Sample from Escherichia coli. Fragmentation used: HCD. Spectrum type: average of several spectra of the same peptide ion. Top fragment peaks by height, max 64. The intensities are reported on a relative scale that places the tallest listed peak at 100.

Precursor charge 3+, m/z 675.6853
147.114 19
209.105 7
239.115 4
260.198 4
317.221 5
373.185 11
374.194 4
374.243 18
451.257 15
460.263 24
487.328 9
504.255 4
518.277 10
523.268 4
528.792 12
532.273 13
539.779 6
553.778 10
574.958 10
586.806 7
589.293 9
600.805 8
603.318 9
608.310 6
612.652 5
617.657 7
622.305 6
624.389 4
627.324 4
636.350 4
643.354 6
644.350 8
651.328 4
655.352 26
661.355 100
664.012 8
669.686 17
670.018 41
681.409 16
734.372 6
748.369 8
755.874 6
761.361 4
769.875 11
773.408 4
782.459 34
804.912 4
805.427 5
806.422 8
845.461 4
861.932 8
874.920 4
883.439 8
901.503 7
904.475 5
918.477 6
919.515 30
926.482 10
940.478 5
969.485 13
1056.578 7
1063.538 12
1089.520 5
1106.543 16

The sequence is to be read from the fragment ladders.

Charge 3+ and m/z 675.6853 put the neutral mass of the precursor at 2024.034 Da.

For the y series, read from the C-terminus and start from water plus a proton (19.018):
y1 147.114: +128.096 = K
y2 260.198: +113.084 = L/I
y3 317.221: +57.023 = G
y4 374.243: +57.022 = G
y5 487.328: +113.085 = L/I
y6 624.389: +137.061 = H
y7 681.409: +57.020 = G
y8 782.459: +101.050 = T
y9 919.515: +137.056 = H
y10 1056.578: +137.063 = H
Mass difference, last y ion to MH+: 968.46 = a stretch that the mass alone does not identify

b series, N-terminal residue first, counted from a proton (1.007):
b ion 373.185: +372.178 = possibly W + W
b ion 806.422: +433.237 = a stretch that the mass alone does not identify
b ion 969.485: +163.063 = Y
b ion 1106.543: +137.058 = H

Combined: <gap 372.178><gap 433.237>YHHTGHLGGLK. These steps give only the mass of each gap. L is written for L/I.

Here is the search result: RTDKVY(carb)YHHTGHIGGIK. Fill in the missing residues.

RTD weighs 372.176, for the gap of 372.178.
KVY(carb) weighs 433.233, for the gap of 433.237.
Its calculated mass is 2024.034 Da, and the precursor gives 2024.034.

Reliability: very strong, 99%
Ions assigned:
- 147.114: y1 +K
- 260.198: y2 +I
- 317.221: y3 +G
- 374.243: y4 +G
- 487.328: y5 +I
- 624.389: y6 +H
- 681.409: y7 +G
- 782.459: y8 +T
- 919.515: y9 +H
- 460.263: y9++
- 1056.578: y10 +H
- 528.792: y10++
- 373.185: b3 +RTD
- 806.422: b6 +KVY(carb)
- 969.485: b7 +Y
- 1106.543: b8 +H
- 553.778: b8++
- 622.305: b9++ +H
- 769.875: b12++ +TGH
- 883.439: b15++ +IGG
- 901.503: y9-H2O
- 451.257: y9-H2O++
- 1089.520: b8-NH3
- 761.361: b12-NH3++
- 874.920: b15-NH3++
- 669.686: parent-H2O+++
- 670.018: parent-NH3+++
- 239.115: internal HT
- 374.194: b3 isotope